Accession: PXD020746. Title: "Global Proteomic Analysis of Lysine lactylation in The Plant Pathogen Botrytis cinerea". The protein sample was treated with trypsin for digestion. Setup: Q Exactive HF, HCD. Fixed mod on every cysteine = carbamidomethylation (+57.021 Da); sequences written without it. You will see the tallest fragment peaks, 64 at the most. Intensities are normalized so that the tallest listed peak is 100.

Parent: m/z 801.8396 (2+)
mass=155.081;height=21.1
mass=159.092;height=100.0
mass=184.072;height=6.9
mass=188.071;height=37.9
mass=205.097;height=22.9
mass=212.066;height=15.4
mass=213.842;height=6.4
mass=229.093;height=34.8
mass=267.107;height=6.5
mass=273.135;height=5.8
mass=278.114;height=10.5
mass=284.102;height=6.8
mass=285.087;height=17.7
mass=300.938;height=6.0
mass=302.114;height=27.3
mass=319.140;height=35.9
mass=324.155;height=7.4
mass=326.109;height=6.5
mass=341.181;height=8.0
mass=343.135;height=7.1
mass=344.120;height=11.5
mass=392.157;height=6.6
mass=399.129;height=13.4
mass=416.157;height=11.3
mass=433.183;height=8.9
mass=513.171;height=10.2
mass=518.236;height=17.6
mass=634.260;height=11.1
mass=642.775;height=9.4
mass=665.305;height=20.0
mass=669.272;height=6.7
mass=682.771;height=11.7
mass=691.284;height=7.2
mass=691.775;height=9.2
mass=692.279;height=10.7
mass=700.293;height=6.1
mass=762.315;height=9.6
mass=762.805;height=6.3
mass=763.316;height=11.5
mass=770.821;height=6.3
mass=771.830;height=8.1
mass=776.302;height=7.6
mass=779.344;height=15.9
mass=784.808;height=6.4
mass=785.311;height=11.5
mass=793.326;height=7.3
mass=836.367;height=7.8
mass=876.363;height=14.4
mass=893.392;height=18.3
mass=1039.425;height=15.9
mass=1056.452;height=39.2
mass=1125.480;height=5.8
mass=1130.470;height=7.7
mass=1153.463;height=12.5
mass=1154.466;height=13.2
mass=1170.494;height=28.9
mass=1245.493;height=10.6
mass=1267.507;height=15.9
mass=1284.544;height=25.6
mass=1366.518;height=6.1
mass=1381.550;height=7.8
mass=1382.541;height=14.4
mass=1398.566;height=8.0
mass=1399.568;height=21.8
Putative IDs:
1. GPPEHFNNYNNNW [very high, 99%]
Theoretical neutral mass: 1601.6648 Da
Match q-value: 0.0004
Assigned peaks:
mass=155.081;height=21.1 <b2>
mass=159.092;height=100.0 <imm(W)>
mass=184.072;height=6.9 <?>
mass=188.071;height=37.9 <?>
mass=205.097;height=22.9 <y1>
mass=212.066;height=15.4 <?>
mass=213.842;height=6.4 <?>
mass=229.093;height=34.8 <internal NN>
mass=267.107;height=6.5 <internal EH>
mass=273.135;height=5.8 <?>
mass=278.114;height=10.5 <internal NY>
mass=284.102;height=6.8 <?>
mass=285.087;height=17.7 <?>
mass=300.938;height=6.0 <?>
mass=302.114;height=27.3 <y2-17>
mass=319.140;height=35.9 <y2>
mass=324.155;height=7.4 <internal PPE>
mass=326.109;height=6.5 <?>
mass=341.181;height=8.0 <?>
mass=343.135;height=7.1 <internal NNN>
mass=344.120;height=11.5 <?>
mass=392.157;height=6.6 <internal NNY>
mass=399.129;height=13.4 <?>
mass=416.157;height=11.3 <y3-17>
mass=433.183;height=8.9 <y3>
mass=513.171;height=10.2 <?>
mass=518.236;height=17.6 <b5>
mass=634.260;height=11.1 <b11-17(2+)>
mass=642.775;height=9.4 <b11(2+)>
mass=665.305;height=20.0 <b6>
mass=669.272;height=6.7 <?>
mass=682.771;height=11.7 <?>
mass=691.284;height=7.2 <b12-17(2+)>
mass=691.775;height=9.2 <?>
mass=692.279;height=10.7 <?>
mass=700.293;height=6.1 <?>
mass=762.315;height=9.6 <b7-17>
mass=762.805;height=6.3 <?>
mass=763.316;height=11.5 <?>
mass=770.821;height=6.3 <?>
mass=771.830;height=8.1 <?>
mass=776.302;height=7.6 <?>
mass=779.344;height=15.9 <b7>
mass=784.808;height=6.4 <?>
mass=785.311;height=11.5 <?>
mass=793.326;height=7.3 <parent-17(2+)>
mass=836.367;height=7.8 <?>
mass=876.363;height=14.4 <b8-17>
mass=893.392;height=18.3 <b8>
mass=1039.425;height=15.9 <b9-17>
mass=1056.452;height=39.2 <b9>
mass=1125.480;height=5.8 <?>
mass=1130.470;height=7.7 <?>
mass=1153.463;height=12.5 <b10-17>
mass=1154.466;height=13.2 <b10-17 13C>
mass=1170.494;height=28.9 <b10>
mass=1245.493;height=10.6 <?>
mass=1267.507;height=15.9 <b11-17>
mass=1284.544;height=25.6 <b11>
mass=1366.518;height=6.1 <?>
mass=1381.550;height=7.8 <b12-17>
mass=1382.541;height=14.4 <?>
mass=1398.566;height=8.0 <?>
mass=1399.568;height=21.8 <?>